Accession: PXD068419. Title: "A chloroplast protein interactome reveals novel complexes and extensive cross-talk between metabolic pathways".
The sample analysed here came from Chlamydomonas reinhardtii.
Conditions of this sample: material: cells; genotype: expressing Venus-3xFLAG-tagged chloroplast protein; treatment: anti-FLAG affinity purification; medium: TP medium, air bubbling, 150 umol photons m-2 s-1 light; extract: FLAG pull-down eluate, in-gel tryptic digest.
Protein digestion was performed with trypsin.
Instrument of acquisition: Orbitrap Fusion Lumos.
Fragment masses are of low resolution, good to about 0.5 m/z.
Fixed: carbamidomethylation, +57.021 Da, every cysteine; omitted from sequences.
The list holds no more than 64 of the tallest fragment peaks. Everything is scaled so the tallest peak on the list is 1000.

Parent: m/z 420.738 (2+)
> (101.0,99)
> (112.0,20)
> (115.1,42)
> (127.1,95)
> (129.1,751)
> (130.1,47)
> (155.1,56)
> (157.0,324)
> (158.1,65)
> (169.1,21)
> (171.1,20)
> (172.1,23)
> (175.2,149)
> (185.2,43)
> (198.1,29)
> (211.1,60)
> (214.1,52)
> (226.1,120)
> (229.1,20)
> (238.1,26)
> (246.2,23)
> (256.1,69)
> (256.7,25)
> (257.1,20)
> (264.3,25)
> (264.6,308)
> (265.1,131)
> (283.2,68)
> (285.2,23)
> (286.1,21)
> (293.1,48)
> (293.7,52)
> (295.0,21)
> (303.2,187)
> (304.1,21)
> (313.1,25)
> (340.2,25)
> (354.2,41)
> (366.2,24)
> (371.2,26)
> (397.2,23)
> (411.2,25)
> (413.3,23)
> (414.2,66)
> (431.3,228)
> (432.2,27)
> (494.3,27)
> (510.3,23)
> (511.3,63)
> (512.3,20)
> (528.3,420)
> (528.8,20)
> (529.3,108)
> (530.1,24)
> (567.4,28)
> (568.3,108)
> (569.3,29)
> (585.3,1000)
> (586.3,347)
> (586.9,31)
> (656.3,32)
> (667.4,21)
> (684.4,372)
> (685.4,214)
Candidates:
1. LAAGPGAAGR - 98%
Formula: C35H61N13O11
Calculated monoisotopic mass: 839.4613 Da
Intensity explained: 53%
Bonds covered: 6 of 9
Protein: Agenet-like domain-containing protein (CHLRE_08g386000v5, A0A2K3DIE5)
Protein positions: 376-385
Species: Chlamydomonas reinhardtii
Precursor neutral mass: 839.461 Da
Explained peaks:
y7	585.3
y6	528.3
y7 iso1	586.3
a2 or y1-H2O	157.0
y6²⁺	264.6
y5	431.3
y3	303.2
y1	175.2
y7-NH3	568.3
b3	256.1
y5-NH3	414.2
y6-NH3	511.3
b2	185.2
y8	656.3
y7-NH3 iso1	569.3
y5 iso1	432.2
b4	313.1
y6-NH3 iso1	512.3